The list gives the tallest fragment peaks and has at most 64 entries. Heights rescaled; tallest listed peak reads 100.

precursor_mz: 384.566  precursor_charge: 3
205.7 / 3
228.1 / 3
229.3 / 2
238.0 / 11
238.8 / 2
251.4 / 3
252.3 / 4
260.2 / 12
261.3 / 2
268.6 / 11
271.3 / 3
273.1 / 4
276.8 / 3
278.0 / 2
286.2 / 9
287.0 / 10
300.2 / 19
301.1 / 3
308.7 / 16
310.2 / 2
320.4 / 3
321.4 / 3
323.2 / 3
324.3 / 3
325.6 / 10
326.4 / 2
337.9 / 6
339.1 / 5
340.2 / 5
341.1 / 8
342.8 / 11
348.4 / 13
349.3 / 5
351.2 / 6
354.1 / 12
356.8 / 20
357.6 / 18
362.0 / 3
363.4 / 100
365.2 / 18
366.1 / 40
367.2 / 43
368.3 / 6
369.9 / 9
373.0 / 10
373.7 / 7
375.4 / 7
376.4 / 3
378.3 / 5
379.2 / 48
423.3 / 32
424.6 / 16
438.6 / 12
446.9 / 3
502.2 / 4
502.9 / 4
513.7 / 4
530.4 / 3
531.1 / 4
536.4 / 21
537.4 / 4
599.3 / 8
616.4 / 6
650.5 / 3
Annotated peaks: 260.2 is y(2), 268.6 is y(4)++, 308.7 is b(5)++, 325.6 is y(5)++, 365.2 is b(6)++, 423.3 is y(3), 536.4 is y(4), 537.4 is y(4) iso1, 616.4 is b(5), 650.5 is y(5)
Call: M(+15.99)KLLNLYIK - 0.98
Modified residues: oxidation on M1; Calculated mass: 1150.6784 Da; Intensity explained: 20%; Cleavages seen: 4 of 8; Residues the ladder does not order: M1-L4, I8-K9

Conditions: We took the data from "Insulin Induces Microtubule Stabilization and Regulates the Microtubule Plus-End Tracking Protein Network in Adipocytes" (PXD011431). Species listed for the study: Rattus norvegicus and Mus musculus. MS2 resolution: low (0.5 m/z tolerance).